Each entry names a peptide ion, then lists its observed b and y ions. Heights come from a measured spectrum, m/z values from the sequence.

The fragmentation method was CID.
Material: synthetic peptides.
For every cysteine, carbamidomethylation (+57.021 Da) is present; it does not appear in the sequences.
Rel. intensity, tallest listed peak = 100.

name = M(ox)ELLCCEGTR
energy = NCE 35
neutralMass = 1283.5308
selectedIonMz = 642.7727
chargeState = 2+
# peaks
276.167,8 y2;
277.085,21 b2;
311.634,1 y5 2+;
333.188,13 y3;
390.169,68 b3;
391.650,10 y6 2+;
448.192,2 y7 2+;
462.231,11 y4;
503.253,21 b4;
504.734,8 y8 2+;
569.255,1 y9 2+;
622.261,34 y5;
663.284,6 b5;
782.292,100 y6;
823.315,3 b6;
895.376,81 y7;
952.357,7 b7;
1008.460,37 y8;
1009.379,19 b8;
1110.426,2 b9;
1137.503,2 y9

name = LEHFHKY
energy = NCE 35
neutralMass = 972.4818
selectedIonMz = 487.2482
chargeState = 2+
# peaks
182.081,14 y1;
243.134,12 b2;
310.176,22 y2;
366.185,100 y5 2+;
380.193,19 b3;
396.711,85 b6 2+;
430.706,11 y6 2+;
447.235,25 y3;
527.261,7 b4;
594.303,21 y4;
664.320,23 b5;
731.362,30 y5;
792.415,13 b6;
860.405,2 y6

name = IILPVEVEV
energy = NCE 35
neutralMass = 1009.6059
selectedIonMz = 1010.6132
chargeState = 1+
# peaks
340.259,1 b3;
437.312,3 b4;
475.240,1 y4;
536.381,7 b5;
665.423,20 b6;
671.361,100 y6;
764.492,64 b7;
784.445,47 y7;
893.534,58 b8

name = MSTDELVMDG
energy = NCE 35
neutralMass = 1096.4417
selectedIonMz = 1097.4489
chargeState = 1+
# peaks
435.154,9 b4;
534.259,2 y5;
564.197,5 b5;
663.302,4 y6;
677.281,25 b6;
776.349,99 b7;
778.329,3 y7;
879.376,9 y8;
907.390,81 b8;
1022.417,100 b9

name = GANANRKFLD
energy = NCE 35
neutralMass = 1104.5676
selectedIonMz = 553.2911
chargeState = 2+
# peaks
243.109,6 b3;
247.129,10 y2;
292.649,2 b6 2+;
314.146,6 b4;
339.700,1 y5 2+;
394.197,5 y3;
396.722,2 y6 2+;
428.189,2 b5;
430.230,64 b8 2+;
432.240,8 y7 2+;
486.772,100 b9 2+;
489.262,40 y8 2+;
522.292,9 y4;
524.780,6 y9 2+;
584.290,12 b6;
678.393,6 y5;
712.385,44 b7;
792.436,13 y6;
859.453,16 b8;
863.473,8 y7;
972.537,2 b9;
977.516,4 y8

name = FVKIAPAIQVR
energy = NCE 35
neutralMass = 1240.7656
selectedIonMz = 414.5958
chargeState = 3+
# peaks
175.119,4 y1;
201.627,4 y3 2+;
247.144,7 b2;
258.169,30 y4 2+;
274.187,24 y2;
280.184,3 b5 2+;
328.710,25 b6 2+;
342.214,70 y6 2+;
364.229,47 b7 2+;
375.239,2 b3;
377.732,3 y7 2+;
402.246,100 y3;
420.771,7 b8 2+;
484.800,15 b9 2+;
488.323,2 b4;
498.322,48 y9 2+;
515.330,45 y4;
534.334,2 b10 2+;
547.856,6 y10 2+;
559.360,27 b5;
586.367,19 y5;
656.413,2 b6;
683.420,5 y6;
727.450,59 b7;
840.534,4 b8

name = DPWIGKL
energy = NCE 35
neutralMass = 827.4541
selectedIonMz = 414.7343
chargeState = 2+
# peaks
132.102,11 y1;
213.087,22 b2;
260.197,7 y2;
308.694,81 y5 2+;
317.218,100 y3;
349.187,16 b6 2+;
357.221,44 y6 2+;
399.166,64 b3;
430.302,65 y4;
512.250,49 b4;
569.272,13 b5;
616.382,69 y5;
697.367,26 b6

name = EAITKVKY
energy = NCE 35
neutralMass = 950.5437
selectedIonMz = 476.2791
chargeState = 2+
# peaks
182.081,59 y1;
201.087,23 b2;
269.173,6 y4 2+;
310.176,34 y2;
314.171,7 b3;
319.697,15 y5 2+;
376.239,42 y6 2+;
385.742,38 b7 2+;
409.245,26 y3;
411.758,35 y7 2+;
415.219,5 b4;
537.340,40 y4;
543.314,4 b5;
638.387,100 y5;
642.382,19 b6;
751.471,42 y6;
770.477,45 b7;
822.508,1 y7

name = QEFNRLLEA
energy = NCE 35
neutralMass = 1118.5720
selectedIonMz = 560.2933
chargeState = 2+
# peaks
219.098,20 y2;
258.108,7 b2;
332.182,9 y3;
405.177,2 b3;
431.743,3 y7 2+;
445.266,7 y4;
451.248,10 b7 2+;
496.264,1 y8 2+;
515.769,100 b8 2+;
519.220,2 b4;
601.367,5 y5;
675.321,4 b5;
715.410,6 y6;
788.405,12 b6;
862.478,21 y7;
901.489,53 b7

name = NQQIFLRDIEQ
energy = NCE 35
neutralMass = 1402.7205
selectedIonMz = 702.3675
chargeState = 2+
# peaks
243.109,8 b2;
276.119,18 y2;
371.167,24 b3;
389.203,3 y3;
484.251,29 b4;
504.230,8 y4;
508.270,10 b8 2+;
517.287,2 y8 2+;
564.812,14 b9 2+;
581.317,4 y9 2+;
629.333,43 b10 2+;
631.320,19 b5;
645.346,11 y10 2+;
660.331,50 y5;
744.404,17 b6;
773.415,23 y6;
900.505,21 b7;
920.484,67 y7;
1015.532,14 b8;
1033.568,23 y8;
1128.616,100 b9;
1161.626,22 y9;
1257.659,85 b10